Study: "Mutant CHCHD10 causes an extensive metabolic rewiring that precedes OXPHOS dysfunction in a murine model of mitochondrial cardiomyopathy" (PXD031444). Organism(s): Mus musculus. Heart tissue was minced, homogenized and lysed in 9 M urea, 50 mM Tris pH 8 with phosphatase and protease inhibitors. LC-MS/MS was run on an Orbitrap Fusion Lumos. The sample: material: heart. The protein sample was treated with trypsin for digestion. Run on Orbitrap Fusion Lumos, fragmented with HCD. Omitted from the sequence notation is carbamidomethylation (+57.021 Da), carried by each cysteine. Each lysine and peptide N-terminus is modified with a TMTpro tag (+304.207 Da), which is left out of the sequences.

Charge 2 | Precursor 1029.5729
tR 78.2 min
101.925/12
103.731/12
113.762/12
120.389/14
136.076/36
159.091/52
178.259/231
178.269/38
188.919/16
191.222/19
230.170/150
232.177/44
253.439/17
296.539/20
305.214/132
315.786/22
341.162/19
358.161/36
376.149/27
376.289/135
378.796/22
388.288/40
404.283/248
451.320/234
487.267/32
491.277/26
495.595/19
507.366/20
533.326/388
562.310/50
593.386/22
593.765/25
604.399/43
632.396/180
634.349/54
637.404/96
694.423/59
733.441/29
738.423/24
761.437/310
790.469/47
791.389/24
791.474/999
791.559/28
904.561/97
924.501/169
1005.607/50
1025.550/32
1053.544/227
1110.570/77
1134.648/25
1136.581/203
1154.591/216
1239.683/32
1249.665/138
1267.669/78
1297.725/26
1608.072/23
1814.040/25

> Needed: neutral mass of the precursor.
A neutral mass of 2057.131 Da follows from (m/z − 1.00728) × 2.

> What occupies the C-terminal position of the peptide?
Lysine (K).

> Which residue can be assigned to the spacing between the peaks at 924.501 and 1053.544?
The match is glutamate (E): gap 129.043, residue mass 129.043.

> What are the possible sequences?
VEVEYETLPGWK
Estimated probability: 99%
Lower-ranked matches: none found

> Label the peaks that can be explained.
791.47 y4; 533.33 b2; 761.44 b4; 404.28 b1; 451.32 y1; 1053.54 b6; 1154.59 b7; 1136.58 b7-18; 632.40 b3; 924.50 b5; 1249.67 b8-18; 376.29 a1; 305.21 intact tag; 904.56 y5; 637.40 y2; 1267.67 b8; 694.42 y3; 159.09 imm. W; 1005.61 y6; 604.40 a3; 358.16 int EVE; 136.08 imm. Y; 1239.68 a8; 1025.55 a6; 733.44 a4; 1297.73 y8; 1134.65 y7; 341.16 int PGW

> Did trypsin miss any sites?
None were missed.

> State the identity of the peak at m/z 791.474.
Ion: y4. m/z: 791.474. Corresponds to the last 4 residues (PGWK), charge 1+.